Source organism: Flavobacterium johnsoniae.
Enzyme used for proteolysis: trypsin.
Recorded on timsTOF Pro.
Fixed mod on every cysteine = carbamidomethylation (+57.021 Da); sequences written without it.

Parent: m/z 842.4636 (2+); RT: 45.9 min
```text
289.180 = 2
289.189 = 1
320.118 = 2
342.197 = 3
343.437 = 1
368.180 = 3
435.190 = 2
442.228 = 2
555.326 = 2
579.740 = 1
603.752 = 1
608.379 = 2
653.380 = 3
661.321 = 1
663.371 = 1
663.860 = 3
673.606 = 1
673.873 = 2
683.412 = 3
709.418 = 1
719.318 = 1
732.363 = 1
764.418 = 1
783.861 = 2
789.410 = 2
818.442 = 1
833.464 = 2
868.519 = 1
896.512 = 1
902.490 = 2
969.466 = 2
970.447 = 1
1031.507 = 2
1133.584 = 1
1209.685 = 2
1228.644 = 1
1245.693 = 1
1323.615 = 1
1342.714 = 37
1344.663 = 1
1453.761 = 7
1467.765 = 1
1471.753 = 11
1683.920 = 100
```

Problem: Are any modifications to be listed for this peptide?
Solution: None to report.

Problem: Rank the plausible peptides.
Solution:
* VIEPITEIKEENAAK [0.99]

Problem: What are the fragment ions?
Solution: 289.19 [y3] | 342.20 [b3] | 653.38 [b6] | 661.32 [y6] | 764.42 [b7-H2O] | 789.41 [y7] | 833.46 [precursor-H2O(2+)] | 902.49 [y8] | 1228.64 [y11-NH3] | 1245.69 [y11] | 1342.71 [y12] | 1453.76 [y13-H2O] | 1471.75 [y13]

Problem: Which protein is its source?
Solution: Uncharacterized protein (SAMN05444388_102164, A0A1M5ILU5), residues 100 to 114.

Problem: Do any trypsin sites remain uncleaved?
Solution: 1 left uncut: after K9.